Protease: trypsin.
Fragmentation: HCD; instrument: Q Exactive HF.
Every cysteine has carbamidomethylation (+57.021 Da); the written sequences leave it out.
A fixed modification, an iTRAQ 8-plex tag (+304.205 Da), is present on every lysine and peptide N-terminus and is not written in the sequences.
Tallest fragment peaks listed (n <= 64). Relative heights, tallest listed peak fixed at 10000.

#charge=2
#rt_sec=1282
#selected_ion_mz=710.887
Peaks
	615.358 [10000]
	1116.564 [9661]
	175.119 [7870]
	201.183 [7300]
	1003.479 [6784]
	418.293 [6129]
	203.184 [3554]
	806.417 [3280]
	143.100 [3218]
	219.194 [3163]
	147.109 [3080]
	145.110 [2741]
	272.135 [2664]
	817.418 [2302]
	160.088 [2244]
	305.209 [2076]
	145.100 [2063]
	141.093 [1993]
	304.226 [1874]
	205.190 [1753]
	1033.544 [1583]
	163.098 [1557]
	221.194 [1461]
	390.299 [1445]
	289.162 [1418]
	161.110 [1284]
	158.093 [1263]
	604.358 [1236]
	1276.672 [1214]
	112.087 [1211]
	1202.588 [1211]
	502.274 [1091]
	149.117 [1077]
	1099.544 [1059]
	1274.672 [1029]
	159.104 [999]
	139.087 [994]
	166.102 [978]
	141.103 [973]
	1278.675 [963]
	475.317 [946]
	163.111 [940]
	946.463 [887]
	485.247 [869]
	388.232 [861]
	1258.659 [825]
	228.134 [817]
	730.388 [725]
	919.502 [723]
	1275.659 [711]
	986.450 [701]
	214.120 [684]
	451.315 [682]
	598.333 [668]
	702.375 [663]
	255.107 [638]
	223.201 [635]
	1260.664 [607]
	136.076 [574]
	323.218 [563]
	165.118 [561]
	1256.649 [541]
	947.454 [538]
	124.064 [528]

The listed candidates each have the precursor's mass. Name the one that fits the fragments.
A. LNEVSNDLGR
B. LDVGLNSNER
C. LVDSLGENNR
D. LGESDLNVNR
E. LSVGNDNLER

Which one? D, LGESDLNVNR.

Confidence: 99%
Peak assignments:
ion	m/z
imm(R-NH3)	112.087
y1-NH3	158.093
y1	175.119
int NV	214.120
int LN	228.134
y2-NH3	272.135
y2	289.162
y3	388.232
a1	390.299
b1	418.293
b2	475.317
y4-NH3	485.247
y4	502.274
y5-NH3	598.333
b3	604.358
y5	615.358
precursor-NH3²⁺	702.375
y6	730.388
b5	806.417
y7	817.418
b6	919.502
y8	946.463
y9-NH3	986.450
y9	1003.479
b7	1033.544